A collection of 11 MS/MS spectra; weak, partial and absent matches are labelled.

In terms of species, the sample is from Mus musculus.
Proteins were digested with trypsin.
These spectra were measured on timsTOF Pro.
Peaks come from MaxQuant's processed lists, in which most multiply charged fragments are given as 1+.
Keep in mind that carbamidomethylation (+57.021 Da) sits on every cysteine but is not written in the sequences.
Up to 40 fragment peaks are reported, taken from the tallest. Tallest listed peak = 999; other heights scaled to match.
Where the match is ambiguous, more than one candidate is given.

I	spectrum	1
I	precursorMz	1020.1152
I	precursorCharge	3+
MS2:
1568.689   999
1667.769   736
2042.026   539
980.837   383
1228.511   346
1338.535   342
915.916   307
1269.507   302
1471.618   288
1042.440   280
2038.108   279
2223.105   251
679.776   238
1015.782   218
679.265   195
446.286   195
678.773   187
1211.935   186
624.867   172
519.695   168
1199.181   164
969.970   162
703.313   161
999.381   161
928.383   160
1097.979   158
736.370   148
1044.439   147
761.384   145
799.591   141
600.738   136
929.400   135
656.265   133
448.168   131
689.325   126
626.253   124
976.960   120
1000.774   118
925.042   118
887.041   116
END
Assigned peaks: 928.38 -> y7; 1042.44 -> y8 +N; 1228.51 -> y9 +W; 1269.51 -> b13; 678.77 -> b14++ +S; 1568.69 -> b16 +IV; 1667.77 -> b17 +V; 915.92 -> b18++ +Y; 626.25 -> b13-H2O++; 1338.54 -> b14-H2O
Call: AHHCGM[Oxidation]GTASTAASIVVYWNYQNSTCR
Estimated probability: 90%
Precursor mass error: -1.4 ppm
Share of listed intensity explained: 40%
Protein match: Protease 1 (P15636)
Cleavage: one end was not made by the enzyme

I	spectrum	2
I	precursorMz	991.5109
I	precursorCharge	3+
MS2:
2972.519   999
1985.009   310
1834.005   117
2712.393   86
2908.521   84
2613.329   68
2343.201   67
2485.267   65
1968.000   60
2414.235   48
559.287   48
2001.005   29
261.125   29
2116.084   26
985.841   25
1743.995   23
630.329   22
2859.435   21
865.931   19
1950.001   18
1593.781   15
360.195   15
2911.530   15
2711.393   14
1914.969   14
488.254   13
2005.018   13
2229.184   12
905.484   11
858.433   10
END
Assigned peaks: 1593.78 -> y15; 865.93 -> y16++ +H; 1914.97 -> y18 +AI; 2343.20 -> y22; 2414.24 -> y23 +A; 2485.27 -> y24 +A; 2613.33 -> y25 +Q; 2712.39 -> y26 +V; 2859.44 -> y27 +M[Oxidation]; 261.13 -> b2 +LM[Oxidation]; 360.20 -> b3 +V; 488.25 -> b4 +Q; 559.29 -> b5 +A; 630.33 -> b6 +A; 858.43 -> b8 +DL; 985.84 -> prec-NH3+++; 2972.52 -> prec
Call: LM[Oxidation]VQAADLLSAIHTSLHHGIQAQN[Deamidated]GTTK
Estimated probability: 65%

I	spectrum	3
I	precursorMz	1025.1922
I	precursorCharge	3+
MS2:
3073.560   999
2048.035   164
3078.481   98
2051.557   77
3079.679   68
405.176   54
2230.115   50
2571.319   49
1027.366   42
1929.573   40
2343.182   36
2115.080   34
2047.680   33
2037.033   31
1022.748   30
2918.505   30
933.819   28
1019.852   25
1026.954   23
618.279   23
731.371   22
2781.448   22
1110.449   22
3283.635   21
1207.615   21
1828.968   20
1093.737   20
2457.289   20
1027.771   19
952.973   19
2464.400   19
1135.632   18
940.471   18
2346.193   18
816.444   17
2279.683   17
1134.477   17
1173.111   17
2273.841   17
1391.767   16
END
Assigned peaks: 2115.08 -> y18; 2230.12 -> y19 +D; 2343.18 -> y20 +L; 405.18 -> b3 +FEQ; 618.28 -> b5 +VN; 731.37 -> b6 +L; 2918.51 -> b25; 3073.56 -> prec
Call: FEQVNLLDSEAVHHLIHDFQPHVIVH
Estimated probability: 60%

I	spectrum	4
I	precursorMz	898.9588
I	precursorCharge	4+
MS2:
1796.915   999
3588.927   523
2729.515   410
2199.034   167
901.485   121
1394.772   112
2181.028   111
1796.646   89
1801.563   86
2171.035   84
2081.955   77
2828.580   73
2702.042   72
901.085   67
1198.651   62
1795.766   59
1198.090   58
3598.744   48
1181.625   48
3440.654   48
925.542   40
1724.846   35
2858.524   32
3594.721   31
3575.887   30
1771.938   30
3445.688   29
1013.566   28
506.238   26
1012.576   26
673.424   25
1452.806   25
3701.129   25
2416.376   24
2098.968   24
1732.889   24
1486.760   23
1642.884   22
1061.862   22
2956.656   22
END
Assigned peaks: 673.42 -> y7; 1012.58 -> y11; 1198.65 -> y12 +W; 1394.77 -> y14 +PV; 2199.03 -> b21; 1198.09 -> b23++ +PV; 925.54 -> y10-H2O; 1181.63 -> y12-NH3; 2081.96 -> b20-H2O; 2181.03 -> b21-H2O; 2171.04 -> a21; 1796.92 -> prec++
Call: LGVHALSCHGWVLGEHGDSSVPVWS[Dehydrated]GVNVAGVSLK
Estimated probability: 15%
Runners-up: LGVHALSCHGWVLGEHGDSSVPVWSGVNVAGVS[Dehydrated]LK [10%]
Same sequence; the site is what is uncertain.

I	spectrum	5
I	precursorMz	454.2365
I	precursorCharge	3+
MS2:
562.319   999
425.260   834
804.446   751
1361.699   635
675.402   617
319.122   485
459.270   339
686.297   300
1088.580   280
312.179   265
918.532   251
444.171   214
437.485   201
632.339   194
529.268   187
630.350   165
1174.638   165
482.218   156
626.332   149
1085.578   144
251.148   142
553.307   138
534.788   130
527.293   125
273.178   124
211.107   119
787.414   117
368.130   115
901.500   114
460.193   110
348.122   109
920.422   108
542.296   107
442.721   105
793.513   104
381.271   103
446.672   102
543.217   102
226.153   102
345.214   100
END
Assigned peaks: 312.18 -> y2 +HR; 425.26 -> y3 +L; 562.32 -> y4 +H; 675.40 -> y5 +I; 804.45 -> y6 +E; 459.27 -> y7++ +I; 444.17 -> b3 +PCW; 686.30 -> b5 +IE; 787.41 -> y6-NH3; 251.15 -> internal IH; 542.30 -> internal WIEI
Call: PCWIEIHLHR
Estimated probability: 99%
Precursor mass error: +0.5 ppm
Share of listed intensity explained: 49%
Protein match: Mothers against decapentaplegic homolog 4 (Smad4, P97471)
Cleavage: one end was not made by the enzyme

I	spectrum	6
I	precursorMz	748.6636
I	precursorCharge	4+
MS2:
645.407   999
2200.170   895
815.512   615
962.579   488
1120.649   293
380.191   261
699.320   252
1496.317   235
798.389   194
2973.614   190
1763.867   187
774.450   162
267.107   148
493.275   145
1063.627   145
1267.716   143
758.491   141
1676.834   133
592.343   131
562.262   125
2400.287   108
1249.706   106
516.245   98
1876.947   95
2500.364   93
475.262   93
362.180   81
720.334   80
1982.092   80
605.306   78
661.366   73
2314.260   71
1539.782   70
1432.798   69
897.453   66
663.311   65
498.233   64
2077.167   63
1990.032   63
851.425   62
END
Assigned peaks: 562.26 -> y5; 699.32 -> y6 +H; 798.39 -> y7 +V; 897.45 -> y8 +V; 1539.78 -> y14; 1676.83 -> y15 +H; 1763.87 -> y16 +S; 1876.95 -> y17 +I; 1990.03 -> y18 +L; 2200.17 -> y20 +PL; 2400.29 -> y22 +SI; 267.11 -> b2 +EH; 380.19 -> b3 +L; 493.28 -> b4 +L; 592.34 -> b5 +V; 1982.09 -> b18; 661.37 -> b18+++; 362.18 -> b3-H2O; 475.26 -> b4-H2O; 774.45 -> b7-H2O; 2077.17 -> b19-H2O; 1496.32 -> prec++
Call: EHLLVSIPLLISHLEAESIVVHTYAAH
Estimated probability: 99%
Precursor mass error: +0.8 ppm
Share of listed intensity explained: 49%
Protein match: Exportin-2 (Cse1l, Q9ERK4)
Cleavage: one end was not made by the enzyme

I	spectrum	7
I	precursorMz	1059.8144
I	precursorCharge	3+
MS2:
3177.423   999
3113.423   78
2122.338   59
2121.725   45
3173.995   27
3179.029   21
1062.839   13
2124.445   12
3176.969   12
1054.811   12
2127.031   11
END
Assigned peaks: 3177.42 -> prec
Call: MAIMVQSPM[Oxidation]FDGKVPHW[Dioxidation]YHFSCFWK
Estimated probability: 10%
Runners-up: MAIMVQSPM[Oxidation]FDGKVPHWYHFSCFW[Dioxidation]K [10%]; M[Dioxidation]AIM[Oxidation]VQSPMFDGKVPHWYHFSCFWK [5%]; MAIM[Dioxidation]VQSPM[Oxidation]FDGKVPHWYHFSCFWK [5%]
Same sequence; the site is what is uncertain.

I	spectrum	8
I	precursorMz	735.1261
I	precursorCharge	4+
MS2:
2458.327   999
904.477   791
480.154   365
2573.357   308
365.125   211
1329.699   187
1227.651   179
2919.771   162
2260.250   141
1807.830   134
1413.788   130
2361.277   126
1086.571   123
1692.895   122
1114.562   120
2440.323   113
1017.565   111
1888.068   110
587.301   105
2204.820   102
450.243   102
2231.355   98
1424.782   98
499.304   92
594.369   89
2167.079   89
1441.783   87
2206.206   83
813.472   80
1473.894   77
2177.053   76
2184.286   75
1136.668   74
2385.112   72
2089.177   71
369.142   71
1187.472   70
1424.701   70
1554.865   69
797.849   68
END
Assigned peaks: 450.24 -> y3 +FQR; 587.30 -> y4 +H; 904.48 -> y7 +GLF; 1017.57 -> y8 +L; 1888.07 -> y16; 2260.25 -> y20; 2361.28 -> y21 +T; 2458.33 -> y22 +P; 2573.36 -> y23 +D; 365.13 -> b3 +CGF; 480.15 -> b4 +D; 1187.47 -> b11; 1807.83 -> b17; 2440.32 -> y22-H2O
Call: CGFDPTGDSLHVGHLLTLLGLFHFQR
Estimated probability: 90%
Precursor mass error: -0.1 ppm
Share of listed intensity explained: 59%
Protein match: Tyrosine--tRNA ligase, mitochondrial (Yars2, Q8BYL4)
Cleavage: one end was not made by the enzyme

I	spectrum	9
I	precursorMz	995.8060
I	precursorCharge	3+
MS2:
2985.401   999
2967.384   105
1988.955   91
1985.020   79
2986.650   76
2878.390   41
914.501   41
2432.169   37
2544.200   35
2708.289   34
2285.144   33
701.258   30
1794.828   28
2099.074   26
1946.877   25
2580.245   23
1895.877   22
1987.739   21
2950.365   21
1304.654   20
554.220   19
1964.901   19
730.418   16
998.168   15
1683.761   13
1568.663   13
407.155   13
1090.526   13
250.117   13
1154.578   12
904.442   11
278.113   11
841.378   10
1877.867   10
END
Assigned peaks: 730.42 -> y7; 1090.53 -> y10 +CP[Oxidation]S; 1304.65 -> y12 +LT; 1985.02 -> y18; 2099.07 -> y19 +N; 2285.14 -> y20 +W; 2432.17 -> y21 +M[Oxidation]; 2708.29 -> y23 +EF; 278.11 -> b2 +NY; 407.16 -> b3 +E; 554.22 -> b4 +F; 701.26 -> b5 +M[Oxidation]; 1568.66 -> b12; 841.38 -> b13++ +I; 1794.83 -> b14 +L; 1895.88 -> b15 +T; 1877.87 -> b15-H2O; 250.12 -> a2; 2985.40 -> prec
Call: NYEFM[Oxidation]WNPHLGYILTCP[Oxidation]SNLGTGLR
Estimated probability: 40%

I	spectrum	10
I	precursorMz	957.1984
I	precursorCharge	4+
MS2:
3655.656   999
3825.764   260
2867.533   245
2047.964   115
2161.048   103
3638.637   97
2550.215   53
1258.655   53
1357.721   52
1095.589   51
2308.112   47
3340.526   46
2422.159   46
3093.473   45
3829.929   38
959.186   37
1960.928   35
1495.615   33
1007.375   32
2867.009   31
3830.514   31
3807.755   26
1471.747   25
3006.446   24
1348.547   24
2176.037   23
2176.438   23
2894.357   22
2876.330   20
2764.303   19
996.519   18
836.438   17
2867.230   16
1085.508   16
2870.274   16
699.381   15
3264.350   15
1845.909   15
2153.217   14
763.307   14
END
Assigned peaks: 699.38 -> y5; 836.44 -> y6 +H; 1471.75 -> y13; 1845.91 -> y16 +CTI; 1960.93 -> y17 +D; 2047.96 -> y18 +S; 2161.05 -> y19 +L; 2308.11 -> y20 +F; 2422.16 -> y21 +N; 2550.22 -> y22 +Q; 2764.30 -> y24 +DV; 3006.45 -> y26 +IE; 3093.47 -> y27 +S; 3340.53 -> y29 +SC; 3655.66 -> y31 +PW[Dioxidation]; 2876.33 -> y25-NH3; 3638.64 -> y31-NH3; 3825.76 -> prec; 763.31 -> internal PW[Dioxidation]SCSI
Call: GLPW[Dioxidation]SCSIEDVQNFLSDCTIHDGVAGVHFIYTR
Estimated probability: 35%

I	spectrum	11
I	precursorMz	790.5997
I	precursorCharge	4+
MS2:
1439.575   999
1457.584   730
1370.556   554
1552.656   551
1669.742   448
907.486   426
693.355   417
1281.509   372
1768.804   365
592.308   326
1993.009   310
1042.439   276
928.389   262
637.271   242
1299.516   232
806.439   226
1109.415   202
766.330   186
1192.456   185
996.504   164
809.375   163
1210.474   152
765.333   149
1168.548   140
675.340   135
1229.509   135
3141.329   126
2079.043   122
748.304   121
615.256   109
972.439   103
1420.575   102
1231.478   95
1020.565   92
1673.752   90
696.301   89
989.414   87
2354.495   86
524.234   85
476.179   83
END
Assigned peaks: 637.27 -> y5; 765.33 -> y6 +Q; 928.39 -> y7 +Y; 1042.44 -> y8 +N; 696.30 -> y10++ +YW; 1299.52 -> b13; 1370.56 -> b14 +A; 1457.58 -> b15 +S; 524.23 -> b16+++ +I; 1669.74 -> b17 +V; 1768.80 -> b18 +V; 748.30 -> y6-NH3; 476.18 -> b9-H2O++; 1109.42 -> b11-H2O; 1210.47 -> b12-H2O; 1281.51 -> b13-H2O; 1439.58 -> b15-H2O; 1552.66 -> b16-H2O
Call: TAHHCGM[Oxidation]GTASTAASIVVYWNYQNSTCR
Estimated probability: 90%
Precursor mass error: -1.9 ppm
Share of listed intensity explained: 61%
Protein match: Protease 1 (P15636)
Cleavage: one end was not made by the enzyme